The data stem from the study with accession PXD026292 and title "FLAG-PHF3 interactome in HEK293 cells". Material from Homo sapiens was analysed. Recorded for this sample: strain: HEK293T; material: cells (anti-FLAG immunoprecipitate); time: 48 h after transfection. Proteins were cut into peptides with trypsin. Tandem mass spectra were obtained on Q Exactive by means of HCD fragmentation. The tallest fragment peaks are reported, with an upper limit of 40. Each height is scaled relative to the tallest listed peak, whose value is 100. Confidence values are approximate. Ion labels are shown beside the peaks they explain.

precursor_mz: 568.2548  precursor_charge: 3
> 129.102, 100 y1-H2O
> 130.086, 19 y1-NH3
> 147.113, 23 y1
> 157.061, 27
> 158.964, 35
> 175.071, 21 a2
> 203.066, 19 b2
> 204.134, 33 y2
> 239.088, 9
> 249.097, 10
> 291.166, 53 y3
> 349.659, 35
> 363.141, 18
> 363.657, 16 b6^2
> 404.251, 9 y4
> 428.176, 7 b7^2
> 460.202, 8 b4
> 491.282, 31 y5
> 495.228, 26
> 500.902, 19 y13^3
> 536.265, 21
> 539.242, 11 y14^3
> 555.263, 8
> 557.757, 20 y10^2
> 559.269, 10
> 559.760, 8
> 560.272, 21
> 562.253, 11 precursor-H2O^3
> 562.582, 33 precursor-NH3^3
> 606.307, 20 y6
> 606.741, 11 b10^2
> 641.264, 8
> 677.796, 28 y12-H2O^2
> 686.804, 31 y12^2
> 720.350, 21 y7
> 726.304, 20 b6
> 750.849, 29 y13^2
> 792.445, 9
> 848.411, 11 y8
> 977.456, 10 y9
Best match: SDKEEHEQNDSISGK (prob. 99%)
Modified residues: none; Elemental formula: C67H107N21O31; Theoretical neutral mass: 1701.7442 Da; Precursor error: -0.9 ppm; Backbone bonds with an ion: 14 of 14; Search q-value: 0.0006; Protein: PHD finger protein 3 (PHF3, Q92576); Precursor neutral mass: 1701.743 Da; Termini: one end was not made by the enzyme; Residues the ladder does not order: none